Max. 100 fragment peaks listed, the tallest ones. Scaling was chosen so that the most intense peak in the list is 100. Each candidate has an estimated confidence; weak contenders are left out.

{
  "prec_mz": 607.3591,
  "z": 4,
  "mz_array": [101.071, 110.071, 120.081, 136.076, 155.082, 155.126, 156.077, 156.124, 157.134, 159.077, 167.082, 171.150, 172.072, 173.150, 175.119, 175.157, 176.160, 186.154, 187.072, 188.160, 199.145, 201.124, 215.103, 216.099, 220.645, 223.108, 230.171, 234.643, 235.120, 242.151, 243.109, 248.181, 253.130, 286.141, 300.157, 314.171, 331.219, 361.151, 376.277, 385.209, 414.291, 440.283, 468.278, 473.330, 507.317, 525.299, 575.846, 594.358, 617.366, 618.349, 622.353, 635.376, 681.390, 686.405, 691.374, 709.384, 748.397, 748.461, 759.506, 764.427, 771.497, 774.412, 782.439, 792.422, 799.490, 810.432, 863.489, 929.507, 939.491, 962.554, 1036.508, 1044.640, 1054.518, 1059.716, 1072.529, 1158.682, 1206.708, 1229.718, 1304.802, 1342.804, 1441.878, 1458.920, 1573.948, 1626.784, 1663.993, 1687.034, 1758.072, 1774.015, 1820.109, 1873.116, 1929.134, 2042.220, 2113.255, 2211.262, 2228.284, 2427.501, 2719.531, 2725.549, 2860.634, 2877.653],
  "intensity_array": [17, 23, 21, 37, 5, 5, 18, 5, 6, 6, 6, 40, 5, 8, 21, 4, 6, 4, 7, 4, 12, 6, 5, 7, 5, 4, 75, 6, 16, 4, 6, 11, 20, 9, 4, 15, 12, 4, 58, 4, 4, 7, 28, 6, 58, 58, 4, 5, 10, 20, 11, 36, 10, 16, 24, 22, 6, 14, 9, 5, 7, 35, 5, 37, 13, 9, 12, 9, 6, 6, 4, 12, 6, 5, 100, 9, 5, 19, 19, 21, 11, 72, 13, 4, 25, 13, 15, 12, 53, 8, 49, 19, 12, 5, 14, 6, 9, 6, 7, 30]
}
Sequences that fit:
1) VVDALGNAIDGK(tmt)GPIGSK(tmt)TR	very high
Molecular formula: C100[13C]8H186N28[15N]2O32
Intensity explained: 26%
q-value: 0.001
Measured neutral mass: 2425.407 Da
Order not shown by the fragments: G6-N7, G11-K12, G13-T19
Annotation:
* 175.12 = y1
* 1044.64 = y8
* 1458.92 = y10
* 1573.95 = y11
* 1687.03 = y12
* 1758.07 = y13
* 1929.13 = y15
* 2042.22 = y16
* 2113.26 = y17
* 2228.28 = y18
* 199.15 = b2
* 314.17 = b3
* 385.21 = b4
* 2211.26 = y18-NH3
* 171.15 = a2
* 242.15 = int ALG
* 243.11 = int GNA
* 286.14 = int VDA
* 300.16 = int DAL
* 230.17 = cleaved tag

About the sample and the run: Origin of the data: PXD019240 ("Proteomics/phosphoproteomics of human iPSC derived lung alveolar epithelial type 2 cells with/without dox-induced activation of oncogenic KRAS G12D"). Biological source: Homo sapiens. Conditions of this sample: strain: iPSC line with NKX2-1 GFP and SFTPC tdTomato reporters; material: iPSC-derived alveolar epithelial type 2 cells; genotype: doxycycline-inducible KRAS G12D in AAVS1; extract: whole proteome; tmt mix: doxycycline vs vehicle. Digestion protease: trypsin. Instrument: Q Exactive HF-X. Peaks come from MaxQuant's processed lists, in which most multiply charged fragments are given as 1+.